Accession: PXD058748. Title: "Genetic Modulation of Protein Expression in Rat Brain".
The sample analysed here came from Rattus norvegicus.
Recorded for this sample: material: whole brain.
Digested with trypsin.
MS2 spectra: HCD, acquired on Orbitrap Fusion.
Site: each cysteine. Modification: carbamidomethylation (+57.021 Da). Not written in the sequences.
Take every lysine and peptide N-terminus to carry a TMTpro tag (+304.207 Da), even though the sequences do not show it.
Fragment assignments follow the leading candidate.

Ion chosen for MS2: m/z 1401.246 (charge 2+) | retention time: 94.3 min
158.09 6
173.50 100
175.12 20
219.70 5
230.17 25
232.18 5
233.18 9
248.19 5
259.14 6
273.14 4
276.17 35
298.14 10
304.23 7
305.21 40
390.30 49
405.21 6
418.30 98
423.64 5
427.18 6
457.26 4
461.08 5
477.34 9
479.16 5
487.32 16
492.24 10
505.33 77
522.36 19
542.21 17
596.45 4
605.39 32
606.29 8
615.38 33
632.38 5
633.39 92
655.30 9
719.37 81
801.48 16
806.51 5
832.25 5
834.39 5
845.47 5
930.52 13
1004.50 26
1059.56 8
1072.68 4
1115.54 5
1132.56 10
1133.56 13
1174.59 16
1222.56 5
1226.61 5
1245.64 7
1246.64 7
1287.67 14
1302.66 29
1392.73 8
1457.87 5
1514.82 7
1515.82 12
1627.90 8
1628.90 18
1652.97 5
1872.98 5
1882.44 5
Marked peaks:
m/z 175.12: y1 +R
m/z 276.17: y2 +T
m/z 405.21: y3 +E
m/z 492.24: y4 +S
m/z 606.29: y5 +N
m/z 719.37: y6 +L
m/z 834.39: y7 +D
m/z 1004.50: y9 +GL
m/z 1132.56: y10 +Q
m/z 1245.64: y11 +L
m/z 1302.66: y12 +G
m/z 1514.82: y14 +IV
m/z 1627.90: y15 +L
m/z 418.30: b1 +L
m/z 505.33: b2 +S
m/z 633.39: b3 +Q
m/z 801.48: b5 +PA
m/z 930.52: b6 +E
m/z 1059.56: b7 +E
m/z 1174.59: b8 +D
m/z 1287.67: b9 +L
m/z 158.09: y1-NH3
m/z 259.14: y2-NH3
m/z 1115.54: y10-NH3
m/z 487.32: b2-H2O
m/z 615.38: b3-H2O
m/z 390.30: a1
m/z 477.34: a2
m/z 605.39: a3
m/z 1392.73: precursor-NH3++
m/z 298.14: int(PAE)
m/z 427.18: int(PAEE)
m/z 542.21: int(PAEED)
m/z 655.30: int(PAEEDL)
m/z 305.21: intact tag
m/z 1133.56: y10 isotope
m/z 1246.64: y11 isotope
Rank 1: LSQPAEEDLIVGLQGLDLNSETR
Match confidence: 99%
Mods: only the fixed ones; Calculated mass: 2800.4779 Da; Intensity explained: 75%; Backbone bonds with an ion: 19 of 22; Protein's organism: Rattus norvegicus; Observed mass: 2800.477 Da